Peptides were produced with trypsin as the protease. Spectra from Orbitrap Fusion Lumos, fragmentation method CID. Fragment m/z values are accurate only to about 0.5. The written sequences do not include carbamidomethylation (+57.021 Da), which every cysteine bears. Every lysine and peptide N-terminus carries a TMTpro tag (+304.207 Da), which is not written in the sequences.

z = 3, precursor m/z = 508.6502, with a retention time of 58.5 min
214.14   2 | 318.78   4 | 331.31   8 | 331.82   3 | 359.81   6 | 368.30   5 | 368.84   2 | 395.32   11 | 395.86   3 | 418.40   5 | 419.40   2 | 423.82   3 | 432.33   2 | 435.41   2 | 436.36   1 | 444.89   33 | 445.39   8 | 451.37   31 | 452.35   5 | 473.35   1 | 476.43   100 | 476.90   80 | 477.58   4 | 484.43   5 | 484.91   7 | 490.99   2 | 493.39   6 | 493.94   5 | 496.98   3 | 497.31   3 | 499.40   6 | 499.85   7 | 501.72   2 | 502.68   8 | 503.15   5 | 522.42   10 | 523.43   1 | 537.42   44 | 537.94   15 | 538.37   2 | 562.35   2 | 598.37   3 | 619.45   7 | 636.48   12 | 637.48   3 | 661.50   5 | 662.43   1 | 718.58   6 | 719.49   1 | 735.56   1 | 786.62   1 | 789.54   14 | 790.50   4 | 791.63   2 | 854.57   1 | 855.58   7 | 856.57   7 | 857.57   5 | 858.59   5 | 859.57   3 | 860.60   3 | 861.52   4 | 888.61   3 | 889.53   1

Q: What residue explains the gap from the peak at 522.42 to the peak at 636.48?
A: The gap is 114.06, which matches asparagine (N), residue mass 114.04.

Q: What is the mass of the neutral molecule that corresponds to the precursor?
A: 1522.929 Da; that is (m/z − 1.00728) times 3.

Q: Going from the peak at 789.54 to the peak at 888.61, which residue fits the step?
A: The gap amounts to 99.07; the matching residue is valine (V) at residue mass 99.07.

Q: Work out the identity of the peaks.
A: 451.37 y1 | 522.42 y2 | 636.48 y3 | 735.56 y4 | 368.30 y4++ | 418.40 b1 | 661.50 b4 | 331.31 b4++ | 789.54 b5 | 395.32 b5++ | 888.61 b6 | 444.89 b6++ | 537.42 b8++ | 619.45 y3-NH3 | 502.68 prec-H2O+++ | 419.40 b1 13C | 452.35 y1 13C | 523.43 y2 13C | 637.48 y3 13C | 662.43 b4 13C | 790.50 b5 13C | 889.53 b6 13C

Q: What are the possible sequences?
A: ISGVQVNAK
Match probability: 99%

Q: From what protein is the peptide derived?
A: Chromodomain-helicase-DNA-binding protein 1 (CHD1, O14646), residues 1204 to 1212.

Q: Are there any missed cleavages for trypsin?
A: No missed cleavages.

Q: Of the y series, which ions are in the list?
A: y1, y2, y3 and y4.